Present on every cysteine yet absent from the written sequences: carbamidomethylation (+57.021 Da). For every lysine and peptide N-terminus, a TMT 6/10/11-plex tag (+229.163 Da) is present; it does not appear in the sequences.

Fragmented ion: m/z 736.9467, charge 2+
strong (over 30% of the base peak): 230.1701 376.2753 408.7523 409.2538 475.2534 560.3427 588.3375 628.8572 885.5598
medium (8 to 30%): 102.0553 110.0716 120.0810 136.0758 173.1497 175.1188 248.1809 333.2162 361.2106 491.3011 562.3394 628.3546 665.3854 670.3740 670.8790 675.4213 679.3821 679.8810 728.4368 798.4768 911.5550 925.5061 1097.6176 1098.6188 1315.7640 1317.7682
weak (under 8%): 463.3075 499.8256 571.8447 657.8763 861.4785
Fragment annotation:
230.1701 → tag ion
333.2162 → a1
361.2106 → b1
376.2753 → y1
475.2534 → b2
491.3011 → y2
499.8256 → y7 2+
560.3427 → a3
562.3394 → y3
588.3375 → b3
675.4213 → y4
728.4368 → precursor-NH3 2+
798.4768 → b5
885.5598 → y6
911.5550 → b6
1097.6176 → b8
1098.6188 → b8 M+1
What it could be:
  MNIPLLADK [0.99]
Cleavages seen: 7 of 8
Source protein: thioredoxin-dependent peroxiredoxin (Prx, A0A7G3S0M2)
Protein positions: 99-107
Order not shown by the fragments: P4-L5

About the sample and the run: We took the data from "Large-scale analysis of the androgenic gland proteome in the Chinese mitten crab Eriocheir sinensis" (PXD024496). Species of origin: Eriocheir sinensis. Experimental condition: material: androgenic gland. Proteins were cut into peptides with trypsin. For these measurements the instrument was Q Exactive HF and fragmentation was done by HCD.